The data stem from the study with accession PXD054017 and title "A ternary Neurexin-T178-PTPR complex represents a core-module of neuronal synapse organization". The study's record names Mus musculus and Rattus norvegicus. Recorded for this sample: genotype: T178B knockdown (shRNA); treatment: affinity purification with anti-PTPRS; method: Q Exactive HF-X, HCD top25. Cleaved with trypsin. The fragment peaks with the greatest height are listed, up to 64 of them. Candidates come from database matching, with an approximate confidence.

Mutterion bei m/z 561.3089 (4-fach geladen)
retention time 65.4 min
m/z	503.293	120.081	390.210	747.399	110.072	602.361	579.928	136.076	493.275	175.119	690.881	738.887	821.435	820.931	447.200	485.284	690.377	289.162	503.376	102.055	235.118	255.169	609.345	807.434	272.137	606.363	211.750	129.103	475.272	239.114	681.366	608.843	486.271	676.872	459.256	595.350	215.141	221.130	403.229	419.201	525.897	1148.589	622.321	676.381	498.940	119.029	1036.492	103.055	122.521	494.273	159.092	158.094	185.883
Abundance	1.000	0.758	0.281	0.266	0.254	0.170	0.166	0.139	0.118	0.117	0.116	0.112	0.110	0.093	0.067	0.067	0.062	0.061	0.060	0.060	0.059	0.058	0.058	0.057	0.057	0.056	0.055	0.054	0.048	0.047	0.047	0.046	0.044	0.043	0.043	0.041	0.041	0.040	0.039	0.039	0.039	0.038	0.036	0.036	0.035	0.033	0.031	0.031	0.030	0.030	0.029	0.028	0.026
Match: [+27.9949]-LITHLKPHTFYNFVLTNR (prob. 0.90)
Elemental formula: C106H160N28O26
Monoisotopic mass: 2241.2059 Da
Matched intensity: 77%
Fragment matches: 175.119 (y1) | 289.162 (y2) | 390.210 (y3) | 503.293 (y4) | 602.361 (y5) | 255.169 (b2) | 493.275 (b4) | 606.363 (b5) | 608.843 (b10^2+) | 690.377 (b11^2+) | 747.399 (b12^2+) | 820.931 (b13^2+) | 158.094 (y1-17) | 272.137 (y2-17) | 485.284 (y4-18) | 486.271 (y4-17) | 475.272 (b4-18) | 681.366 (b11-18^2+) | 738.887 (b12-17^2+) | 215.141 (internal IT) | 235.118 (internal PH) | 239.114 (internal TH) | 110.072 (immonium H) | 120.081 (immonium F) | 136.076 (immonium Y) | 609.345 (b10^2+ 13C) | 821.435 (b13^2+ 13C)